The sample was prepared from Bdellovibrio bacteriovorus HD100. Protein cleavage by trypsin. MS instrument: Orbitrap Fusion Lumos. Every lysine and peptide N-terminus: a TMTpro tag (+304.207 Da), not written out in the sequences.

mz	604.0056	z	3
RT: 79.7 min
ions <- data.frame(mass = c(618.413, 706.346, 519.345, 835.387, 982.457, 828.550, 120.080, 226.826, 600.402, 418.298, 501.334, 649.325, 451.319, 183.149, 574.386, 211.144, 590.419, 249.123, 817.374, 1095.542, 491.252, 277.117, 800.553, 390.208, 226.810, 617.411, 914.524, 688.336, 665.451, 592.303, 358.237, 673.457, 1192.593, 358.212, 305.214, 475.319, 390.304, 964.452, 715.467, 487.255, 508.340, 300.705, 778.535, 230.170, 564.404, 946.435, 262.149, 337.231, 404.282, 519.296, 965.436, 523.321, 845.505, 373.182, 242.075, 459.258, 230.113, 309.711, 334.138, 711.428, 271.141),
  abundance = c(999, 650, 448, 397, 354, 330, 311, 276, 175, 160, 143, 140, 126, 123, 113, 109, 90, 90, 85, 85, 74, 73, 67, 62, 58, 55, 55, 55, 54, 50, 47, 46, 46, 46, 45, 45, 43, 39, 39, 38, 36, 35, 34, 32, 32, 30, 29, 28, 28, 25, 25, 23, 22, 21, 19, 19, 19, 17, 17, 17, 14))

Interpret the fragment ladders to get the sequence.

Converting the precursor at m/z 604.0056 (3+) to neutral mass gives 1808.995 Da.

The y-ion series, read from the C-terminus, with a start of 19.018 (water plus a proton):
y2 262.149: +243.131 = a gap (could be R + S, in either order)
y3 390.208: +128.059 = Q
y4 491.252: +101.044 = T
y5 592.303: +101.051 = T
y6 649.325: +57.022 = G
y7 706.346: +57.021 = G
y8 835.387: +129.041 = E
y9 982.457: +147.070 = F
y10 1095.542: +113.085 = L/I
y11 1192.593: +97.051 = P
Subtracting the last y ion from MH+: 617.41 = an unresolved gap

b ions in order from the N-terminus, measured from a proton (1.007):
b1 418.298: +417.291 = L/I with the terminal +304.21
b2 519.345: +101.047 = T
b3 618.413: +99.068 = V
b4 715.467: +97.054 = P
b5 828.550: +113.083 = L/I

That gives LTVPLFEGGTTQ[gap 243.131]; these steps do not settle the rest. Leu and Ile weigh the same, so both are written L.

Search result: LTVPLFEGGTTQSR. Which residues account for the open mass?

Gap 243.131 -> SR (243.133)
Calculated mass 1808.996 Da; observed 1808.995 Da.

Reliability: 99%
Fragment annotation:
m/z 618.413: b3+
m/z 706.346: y7+
m/z 519.345: b2+
m/z 835.387: y8+
m/z 982.457: y9+
m/z 828.550: b5+
m/z 120.080: imm. F
m/z 600.402: b3-H2O+
m/z 418.298: b1+
m/z 501.334: b2-H2O+
m/z 649.325: y6+
m/z 183.149: internal PL-CO
m/z 211.144: internal PL
m/z 590.419: a3+
m/z 249.123: internal FE-CO
m/z 817.374: y8-H2O+
m/z 1095.542: y10+
m/z 491.252: y4+
m/z 277.117: internal FE
m/z 800.553: a5+
m/z 390.208: y3+
m/z 688.336: y7-H2O+
m/z 592.303: y5+
m/z 1192.593: y11+
m/z 358.212: internal PLF
m/z 305.214: cleaved tag
m/z 390.304: a1+
m/z 964.452: y9-H2O+
m/z 715.467: b4+
m/z 487.255: internal PLFE
m/z 262.149: y2+
m/z 965.436: y9-NH3+
m/z 373.182: y3-NH3+
m/z 230.113: internal TQ
m/z 334.138: internal FEG